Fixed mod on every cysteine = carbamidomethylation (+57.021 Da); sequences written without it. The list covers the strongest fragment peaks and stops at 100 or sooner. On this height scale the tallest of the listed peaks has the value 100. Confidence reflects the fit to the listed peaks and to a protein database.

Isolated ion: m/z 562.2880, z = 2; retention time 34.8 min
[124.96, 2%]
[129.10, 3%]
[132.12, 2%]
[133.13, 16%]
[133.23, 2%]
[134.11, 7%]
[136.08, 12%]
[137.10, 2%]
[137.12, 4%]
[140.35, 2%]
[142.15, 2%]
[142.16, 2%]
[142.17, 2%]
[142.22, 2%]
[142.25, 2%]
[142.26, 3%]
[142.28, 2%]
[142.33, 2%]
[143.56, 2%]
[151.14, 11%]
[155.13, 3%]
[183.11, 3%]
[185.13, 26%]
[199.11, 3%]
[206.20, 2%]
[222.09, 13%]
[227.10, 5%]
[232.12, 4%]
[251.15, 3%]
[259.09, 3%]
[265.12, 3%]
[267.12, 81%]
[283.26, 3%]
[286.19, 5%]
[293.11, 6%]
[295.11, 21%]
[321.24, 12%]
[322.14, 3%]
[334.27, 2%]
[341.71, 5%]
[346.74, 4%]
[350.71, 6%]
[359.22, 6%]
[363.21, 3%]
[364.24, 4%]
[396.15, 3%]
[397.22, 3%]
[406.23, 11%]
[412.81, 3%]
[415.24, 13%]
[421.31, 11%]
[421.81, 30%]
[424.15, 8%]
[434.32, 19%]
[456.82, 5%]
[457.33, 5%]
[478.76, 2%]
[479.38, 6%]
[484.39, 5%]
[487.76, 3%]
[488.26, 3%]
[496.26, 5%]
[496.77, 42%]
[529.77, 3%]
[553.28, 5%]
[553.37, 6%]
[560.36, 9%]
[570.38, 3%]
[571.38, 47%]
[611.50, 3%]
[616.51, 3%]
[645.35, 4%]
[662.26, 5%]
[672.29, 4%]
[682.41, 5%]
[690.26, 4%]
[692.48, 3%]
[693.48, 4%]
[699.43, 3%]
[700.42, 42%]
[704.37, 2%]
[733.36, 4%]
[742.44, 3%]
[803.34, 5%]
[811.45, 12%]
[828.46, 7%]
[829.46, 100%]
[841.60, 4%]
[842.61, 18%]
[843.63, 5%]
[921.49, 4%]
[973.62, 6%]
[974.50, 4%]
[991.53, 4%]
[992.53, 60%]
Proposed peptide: MYEEHLK(+8.01)R(+10.01)
Probability: 99%
Competing matches: none in contention
Intensity explained: 65%
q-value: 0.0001
Species: Homo sapiens
What each peak is:
  829.46 y(6)
  267.12 a(2)
  992.53 y(7)
  571.38 y(4)
  496.77 y(7)++
  700.42 y(5)
  185.13 y(1)
  295.11 b(2)
  434.32 y(3)
  415.24 y(6)++
  321.24 y(2)
  811.45 y(6)-H2O
  136.08 Imm-Y
  406.23 y(6)-H2O++
  424.15 b(3)
  553.37 y(4)-H2O
  293.11 YE internal
  350.71 y(5)++
  682.41 y(5)-H2O
  286.19 y(4)++
  803.34 b(6)
  553.28 p-H2O++
  341.71 y(5)-H2O++
  662.26 a(5)
  690.26 b(5)
  259.09 EE internal
  487.76 y(7)-H2O++
  265.12 YE-CO internal
  488.26 y(7)-NH3++
  396.15 EEH internal

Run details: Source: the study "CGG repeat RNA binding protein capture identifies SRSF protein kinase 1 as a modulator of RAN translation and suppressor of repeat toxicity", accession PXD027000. This sample is of Homo sapiens origin. Cleavage enzyme: trypsin. Spectra from Orbitrap Fusion, fragmentation method HCD.